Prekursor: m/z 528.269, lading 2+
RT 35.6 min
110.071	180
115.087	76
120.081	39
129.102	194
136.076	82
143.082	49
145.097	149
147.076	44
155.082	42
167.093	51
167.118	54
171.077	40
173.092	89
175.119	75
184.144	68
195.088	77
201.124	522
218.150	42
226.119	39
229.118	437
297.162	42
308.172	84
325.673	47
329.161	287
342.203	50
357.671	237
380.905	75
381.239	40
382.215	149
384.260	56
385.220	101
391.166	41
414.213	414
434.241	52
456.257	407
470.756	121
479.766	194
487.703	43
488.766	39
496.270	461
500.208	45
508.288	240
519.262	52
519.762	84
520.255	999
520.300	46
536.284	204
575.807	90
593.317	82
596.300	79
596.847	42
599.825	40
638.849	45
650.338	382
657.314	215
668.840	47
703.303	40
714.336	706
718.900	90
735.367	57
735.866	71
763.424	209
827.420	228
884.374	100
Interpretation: DLLGHPM[Oxidation]TR (99%)
Modified residues: oxidation on M7 | Chemical formula: C44H74N14O14S | Calculated mass: 1054.5230 Da | Intensity explained: 73% | Neutral mass: 1054.523 Da
Ion assignments:
imm(H): 110.071
internal GH-CO: 167.093
y1: 175.119
internal GH: 195.088
a2: 201.124
b2: 229.118
y5-CH4SO++: 297.162
internal LGH: 308.172
y6-CH4SO++: 325.673
y5++: 329.161
b3: 342.203
y6++: 357.671
y7-CH4SO++: 382.215
y7++: 414.213
y4-CH4SO: 456.257
y8++: 470.756
parent-CH4SO++: 496.270
a5: 508.288
parent-H2O++: 519.262
y4: 520.255
b5: 536.284
y5-CH4SO: 593.317
y6-CH4SO: 650.338
y5: 657.314
y6: 714.336
y7-CH4SO: 763.424
y7: 827.420

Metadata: organism=Homo sapiens. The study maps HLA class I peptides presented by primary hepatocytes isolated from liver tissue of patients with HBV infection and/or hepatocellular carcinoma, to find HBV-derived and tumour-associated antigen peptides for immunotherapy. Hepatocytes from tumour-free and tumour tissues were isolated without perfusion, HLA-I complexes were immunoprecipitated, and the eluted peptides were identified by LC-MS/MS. Recorded for this sample: extract: HLA-I bound peptides (immunoprecipitation). Digestion: none; peptides measured without protease treatment. Instrument used: Orbitrap Fusion Lumos. Fragmentation used: HCD.